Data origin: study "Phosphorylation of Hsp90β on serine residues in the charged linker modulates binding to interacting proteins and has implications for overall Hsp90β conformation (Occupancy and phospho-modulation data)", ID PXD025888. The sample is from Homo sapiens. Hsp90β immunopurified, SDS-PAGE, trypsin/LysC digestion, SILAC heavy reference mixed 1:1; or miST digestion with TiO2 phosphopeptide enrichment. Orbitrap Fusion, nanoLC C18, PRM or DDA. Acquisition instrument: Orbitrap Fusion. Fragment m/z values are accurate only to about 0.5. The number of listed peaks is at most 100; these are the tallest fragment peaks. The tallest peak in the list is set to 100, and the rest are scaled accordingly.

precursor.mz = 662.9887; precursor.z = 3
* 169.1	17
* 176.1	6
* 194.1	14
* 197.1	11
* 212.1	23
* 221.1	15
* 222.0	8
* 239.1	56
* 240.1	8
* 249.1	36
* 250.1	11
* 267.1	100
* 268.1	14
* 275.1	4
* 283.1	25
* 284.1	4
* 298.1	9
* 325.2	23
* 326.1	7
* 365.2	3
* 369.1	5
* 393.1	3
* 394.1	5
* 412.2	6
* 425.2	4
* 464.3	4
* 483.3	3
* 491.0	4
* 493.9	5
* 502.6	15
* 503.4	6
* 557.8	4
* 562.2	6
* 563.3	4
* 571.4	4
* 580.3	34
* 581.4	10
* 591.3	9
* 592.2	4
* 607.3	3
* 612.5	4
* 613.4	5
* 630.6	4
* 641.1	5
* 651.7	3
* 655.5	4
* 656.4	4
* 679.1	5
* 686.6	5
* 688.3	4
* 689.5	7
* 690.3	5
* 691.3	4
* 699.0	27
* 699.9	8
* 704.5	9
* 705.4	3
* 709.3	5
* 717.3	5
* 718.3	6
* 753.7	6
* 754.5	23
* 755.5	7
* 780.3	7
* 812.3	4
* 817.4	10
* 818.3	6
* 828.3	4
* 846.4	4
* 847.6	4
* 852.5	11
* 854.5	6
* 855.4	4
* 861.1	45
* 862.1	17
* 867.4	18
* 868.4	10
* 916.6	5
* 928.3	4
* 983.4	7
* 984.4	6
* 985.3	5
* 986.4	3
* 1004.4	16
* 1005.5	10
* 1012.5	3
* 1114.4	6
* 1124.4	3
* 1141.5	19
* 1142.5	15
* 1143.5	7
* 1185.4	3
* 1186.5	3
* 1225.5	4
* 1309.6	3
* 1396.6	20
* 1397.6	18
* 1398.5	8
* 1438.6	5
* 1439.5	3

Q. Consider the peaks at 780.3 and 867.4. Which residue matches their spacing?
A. gap=87.1; residue=serine (S); residue mass=87.0

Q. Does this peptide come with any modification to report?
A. The answer is yes: a heavy SILAC label on K19.

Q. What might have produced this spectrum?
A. HEPVQPSAHHSAEPAEAGK[Label:13C(6)15N(2)] (confidence 99%)

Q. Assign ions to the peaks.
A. b2 267.1, a2 239.1, y17++ 861.1, b2-H2O 249.1, y6 580.3, y14++ 699.0, y3 283.1, y2 212.1, y14 1396.6, y11 1141.5, y14 iso1 1397.6, y9 867.4, y10 1004.4, y11 iso1 1142.5, y10++ or b14+++ 502.6, y2-H2O 194.1, y9 iso1 868.4, y6 iso1 581.4, y10 iso1 1005.5, b13++ 704.5, b5 591.3, b9 983.4, y8 780.3, y4 412.2, y4-H2O 394.1, y7 709.3, y11++ 571.4, b6 688.3, b5 iso1 592.2, b8 846.4

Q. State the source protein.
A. Methyl-CpG-binding protein 2 (MECP2, P51608), residues 43 to 61.

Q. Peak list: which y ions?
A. y2, y3, y4, y6, y7, y8, y9, y10, y11, y14 and y17.

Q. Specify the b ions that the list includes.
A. b2, b5, b6, b8, b9 and b13.

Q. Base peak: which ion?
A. The m/z 267.1 peak is b2, meaning the first 2 residues (HE), charge 1+.